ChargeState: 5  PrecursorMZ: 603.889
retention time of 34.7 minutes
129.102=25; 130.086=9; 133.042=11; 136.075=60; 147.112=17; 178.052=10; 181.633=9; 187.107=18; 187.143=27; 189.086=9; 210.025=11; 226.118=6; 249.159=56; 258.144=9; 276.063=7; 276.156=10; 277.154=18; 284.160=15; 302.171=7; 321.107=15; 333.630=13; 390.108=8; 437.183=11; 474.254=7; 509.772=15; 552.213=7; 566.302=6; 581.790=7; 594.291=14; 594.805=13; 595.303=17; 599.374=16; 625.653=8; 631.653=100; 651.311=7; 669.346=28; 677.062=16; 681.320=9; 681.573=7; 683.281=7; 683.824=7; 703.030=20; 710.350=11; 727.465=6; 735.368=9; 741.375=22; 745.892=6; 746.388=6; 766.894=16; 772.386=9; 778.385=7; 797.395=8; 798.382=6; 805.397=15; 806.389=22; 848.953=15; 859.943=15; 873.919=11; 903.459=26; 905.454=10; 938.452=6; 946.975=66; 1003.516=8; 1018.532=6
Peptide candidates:
1. YIC[Carbamidomethyl]DNQDTISSK[Carboxymethyl]LKEC[Carbamidomethyl]C[Carbamidomethyl]DKPLLEK 75%
2. another sequence or form 25%
Observed mass: 3014.409 Da
Ions assigned: 147.112 (y1) | 276.156 (y2) | 599.374 (y5) | 727.465 (y6) | 581.790 (y9(2+)) | 710.350 (y11(2+)) | 766.894 (y12(2+)) | 859.943 (y13(2+)) | 903.459 (y14(2+)) | 946.975 (y15(2+)) | 631.653 (y15(3+)) | 1003.516 (y16(2+)) | 669.346 (y16(3+)) | 703.030 (y17(3+)) | 741.375 (y18(3+)) | 277.154 (b2) | 437.183 (b3) | 552.213 (b4) | 129.102 (y1-H2O) | 130.086 (y1-NH3) | 258.144 (y2-H2O) | 938.452 (y15-NH3(2+)) | 249.159 (a2) | 276.063 (int. C[Carbamidomethyl]D) | 284.160 (int. TIS-H2O) | 302.171 (int. TIS) | 390.108 (int. C[Carbamidomethyl]DN) | 474.254 (int. ISSK[Carboxymethyl]) | 133.042 (imm. C(cam)) | 136.075 (imm. Y)

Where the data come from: In terms of species, the sample is from Mus musculus. Sample conditions: material: keratinocytes; genotype: Cre-inducible TurboID-MAP3K1 transgenic. Peptides were produced with trypsin as the protease. Spectra were recorded on Orbitrap Eclipse using HCD fragmentation.